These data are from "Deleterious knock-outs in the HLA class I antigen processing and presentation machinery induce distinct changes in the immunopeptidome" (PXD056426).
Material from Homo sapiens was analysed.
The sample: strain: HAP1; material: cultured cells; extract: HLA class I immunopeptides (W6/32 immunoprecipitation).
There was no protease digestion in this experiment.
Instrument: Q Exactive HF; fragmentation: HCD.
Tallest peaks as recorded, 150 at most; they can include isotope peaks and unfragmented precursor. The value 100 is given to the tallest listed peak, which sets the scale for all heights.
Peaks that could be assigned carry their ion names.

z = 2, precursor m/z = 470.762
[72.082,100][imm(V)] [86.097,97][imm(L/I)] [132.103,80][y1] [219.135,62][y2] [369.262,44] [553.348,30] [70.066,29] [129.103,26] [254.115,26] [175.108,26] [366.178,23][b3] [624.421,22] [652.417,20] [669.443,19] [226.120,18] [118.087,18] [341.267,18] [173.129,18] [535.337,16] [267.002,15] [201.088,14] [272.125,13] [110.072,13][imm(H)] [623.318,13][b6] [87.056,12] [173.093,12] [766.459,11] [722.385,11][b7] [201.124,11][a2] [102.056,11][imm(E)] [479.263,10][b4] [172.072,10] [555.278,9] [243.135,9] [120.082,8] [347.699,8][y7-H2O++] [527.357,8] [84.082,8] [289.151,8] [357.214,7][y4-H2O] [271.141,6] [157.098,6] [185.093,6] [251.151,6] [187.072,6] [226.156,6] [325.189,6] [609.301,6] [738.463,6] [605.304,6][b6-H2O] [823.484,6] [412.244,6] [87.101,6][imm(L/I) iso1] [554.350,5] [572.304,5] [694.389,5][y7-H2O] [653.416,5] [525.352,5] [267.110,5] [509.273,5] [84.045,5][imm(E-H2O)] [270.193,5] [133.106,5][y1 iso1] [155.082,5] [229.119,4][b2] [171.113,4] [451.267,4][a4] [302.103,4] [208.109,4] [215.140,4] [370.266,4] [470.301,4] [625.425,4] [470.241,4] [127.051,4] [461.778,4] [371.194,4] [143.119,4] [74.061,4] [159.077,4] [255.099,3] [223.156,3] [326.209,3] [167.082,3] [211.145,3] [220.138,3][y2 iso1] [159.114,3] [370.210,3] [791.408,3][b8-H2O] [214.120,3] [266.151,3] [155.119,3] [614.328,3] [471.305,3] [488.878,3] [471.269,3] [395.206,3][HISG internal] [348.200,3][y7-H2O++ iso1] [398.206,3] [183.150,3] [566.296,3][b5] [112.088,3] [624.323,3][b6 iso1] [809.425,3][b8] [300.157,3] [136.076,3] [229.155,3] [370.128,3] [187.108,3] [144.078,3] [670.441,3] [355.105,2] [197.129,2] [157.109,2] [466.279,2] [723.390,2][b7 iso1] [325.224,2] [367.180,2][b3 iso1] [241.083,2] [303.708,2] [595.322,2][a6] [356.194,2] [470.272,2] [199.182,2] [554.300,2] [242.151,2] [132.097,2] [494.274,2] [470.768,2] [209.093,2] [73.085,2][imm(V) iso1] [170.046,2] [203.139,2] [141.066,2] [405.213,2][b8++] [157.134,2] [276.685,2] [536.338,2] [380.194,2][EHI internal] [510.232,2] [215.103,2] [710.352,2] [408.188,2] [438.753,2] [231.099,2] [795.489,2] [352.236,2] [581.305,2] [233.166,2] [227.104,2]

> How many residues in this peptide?
Residues: 9.

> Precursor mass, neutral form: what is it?
939.509 Da [(m/z − 1.00728) × 2].

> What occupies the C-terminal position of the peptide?
That is leucine or isoleucine (L/I).

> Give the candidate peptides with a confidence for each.
VEHISGVSL (99%)
Probable co-eluting peptide: RLVPSVNGV [z=2] - 118.087 y1; 175.108 y2; 270.193 b2; 289.151 y3; 369.262 b3; 553.348 b5; 572.304 y6; 652.417 b6; 766.459 b7; 823.484 b8